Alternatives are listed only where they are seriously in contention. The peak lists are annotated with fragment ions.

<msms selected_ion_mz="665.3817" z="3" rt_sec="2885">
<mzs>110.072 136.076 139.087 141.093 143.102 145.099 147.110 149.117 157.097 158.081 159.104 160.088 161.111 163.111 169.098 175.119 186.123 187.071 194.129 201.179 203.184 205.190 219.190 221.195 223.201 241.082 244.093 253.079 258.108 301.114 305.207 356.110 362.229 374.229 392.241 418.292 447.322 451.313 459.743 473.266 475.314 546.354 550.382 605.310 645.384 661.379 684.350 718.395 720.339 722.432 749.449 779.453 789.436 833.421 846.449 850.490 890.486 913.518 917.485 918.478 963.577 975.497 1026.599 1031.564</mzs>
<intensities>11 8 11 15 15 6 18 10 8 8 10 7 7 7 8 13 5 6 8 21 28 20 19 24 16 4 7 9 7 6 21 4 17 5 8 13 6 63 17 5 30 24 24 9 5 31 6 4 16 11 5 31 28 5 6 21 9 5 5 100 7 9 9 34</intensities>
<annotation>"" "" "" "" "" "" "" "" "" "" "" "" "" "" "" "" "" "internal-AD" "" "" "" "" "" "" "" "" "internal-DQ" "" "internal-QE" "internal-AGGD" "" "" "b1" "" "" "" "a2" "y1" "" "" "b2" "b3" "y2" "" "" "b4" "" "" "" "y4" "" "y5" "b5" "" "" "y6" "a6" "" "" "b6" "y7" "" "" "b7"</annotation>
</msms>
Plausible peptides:
  [iTRAQ8plex]-GIADQEIIAGGDVK[iTRAQ8plex] 99%
Formula: C73[13C]14H148N22[15N]2O28; Mass error: -3.6 ppm; Share of listed intensity explained: 49%; Bonds covered: 12 of 13; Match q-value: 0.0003; Precursor neutral mass: 1993.123 Da; Residues whose order the peaks leave open: G11-D12

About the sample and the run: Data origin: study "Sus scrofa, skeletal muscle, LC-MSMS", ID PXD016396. The biological material was derived from Sus scrofa domesticus. Recorded for this sample: run type: fraction series; strain: Duroc x Landrace x Large White crossbred; material: longissimus dorsi skeletal muscle; multiplexed diets: control (1.31% lysine), lysine deficiency (0.83% lysine), lysine rescue, pooled reference; fraction: 8. Digest: trypsin. MS/MS on Orbitrap Fusion, fragmentation by HCD.